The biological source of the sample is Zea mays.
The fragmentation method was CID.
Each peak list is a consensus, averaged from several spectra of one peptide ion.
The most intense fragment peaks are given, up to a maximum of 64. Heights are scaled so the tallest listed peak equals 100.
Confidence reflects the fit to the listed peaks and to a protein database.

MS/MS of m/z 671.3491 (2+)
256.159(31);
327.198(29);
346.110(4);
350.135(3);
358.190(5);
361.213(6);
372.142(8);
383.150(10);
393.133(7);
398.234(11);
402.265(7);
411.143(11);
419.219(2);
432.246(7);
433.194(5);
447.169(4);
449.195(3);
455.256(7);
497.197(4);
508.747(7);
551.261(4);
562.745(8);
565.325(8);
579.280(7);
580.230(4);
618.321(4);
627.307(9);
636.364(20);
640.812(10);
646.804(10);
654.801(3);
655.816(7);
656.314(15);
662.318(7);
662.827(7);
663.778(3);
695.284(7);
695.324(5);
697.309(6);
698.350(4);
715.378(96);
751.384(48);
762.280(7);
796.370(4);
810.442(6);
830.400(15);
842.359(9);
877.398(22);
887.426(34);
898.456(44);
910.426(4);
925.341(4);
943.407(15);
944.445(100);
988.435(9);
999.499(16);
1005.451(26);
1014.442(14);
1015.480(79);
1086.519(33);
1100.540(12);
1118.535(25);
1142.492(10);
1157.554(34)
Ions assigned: 361.213 is y_3; 432.246 is y_4; 618.321 is y_5; 715.378 is y_6; 830.400 is y_7; 887.426 is y_8; 944.445 is y_9; 1015.480 is y_10; 1086.519 is y_11; 1157.554 is y_12; 579.280 is y_12++; 256.159 is b_3; 327.198 is b_4; 398.234 is b_5; 455.256 is b_6; 627.307 is b_8; 910.426 is b_10; 698.350 is y_6-NH3; 662.827 is precursor-NH3++
Putative IDs:
- AIAAAGGDPWASVR: high
Elemental formula: C59H92N18O18
Monoisotopic mass: 1340.6837 Da
Explained intensity: 52%
Bond coverage: 10 of 13